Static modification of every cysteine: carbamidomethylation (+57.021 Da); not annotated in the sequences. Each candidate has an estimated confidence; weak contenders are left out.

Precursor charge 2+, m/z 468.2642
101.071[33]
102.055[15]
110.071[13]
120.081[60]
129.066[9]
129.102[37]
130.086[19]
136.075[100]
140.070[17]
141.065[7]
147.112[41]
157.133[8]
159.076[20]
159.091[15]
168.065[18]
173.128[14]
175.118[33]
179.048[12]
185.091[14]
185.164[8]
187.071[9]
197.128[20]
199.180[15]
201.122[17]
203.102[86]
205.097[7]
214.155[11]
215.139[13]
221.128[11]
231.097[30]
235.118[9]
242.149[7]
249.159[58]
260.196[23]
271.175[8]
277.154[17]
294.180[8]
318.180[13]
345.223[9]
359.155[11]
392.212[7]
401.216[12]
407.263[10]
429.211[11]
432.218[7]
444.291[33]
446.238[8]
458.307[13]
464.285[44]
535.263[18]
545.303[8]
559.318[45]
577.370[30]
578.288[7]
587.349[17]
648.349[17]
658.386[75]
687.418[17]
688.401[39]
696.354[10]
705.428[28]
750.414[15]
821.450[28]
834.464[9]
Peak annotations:
147.112 y1
260.196 y2
407.263 y3
464.285 y4
577.370 y5
705.428 y6
834.464 y7
231.097 b2
359.155 b3
129.102 y1-H2O
130.086 y1-NH3
688.401 y6-NH3
203.102 a2
318.180 internal-IGF
446.238 internal-QIGF
101.071 immonium Q
102.055 immonium E
120.081 immonium F
Shortlist: {"TEQIGFLK": "99%"}
Formula: C43H70N10O13
Calculated mass: 934.5124 Da
Precursor error: +1.6 ppm
Intensity explained: 39%
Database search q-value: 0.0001
Observed mass: 934.514 Da
Order taken from the database: none

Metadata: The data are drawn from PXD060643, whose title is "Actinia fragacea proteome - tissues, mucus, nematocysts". The sample derives from Actinia fragacea. Experimental condition: material: nematocysts; extract: SDT buffer protein extract, trypsin digest. Protease: trypsin. Spectra were acquired on Q Exactive HF.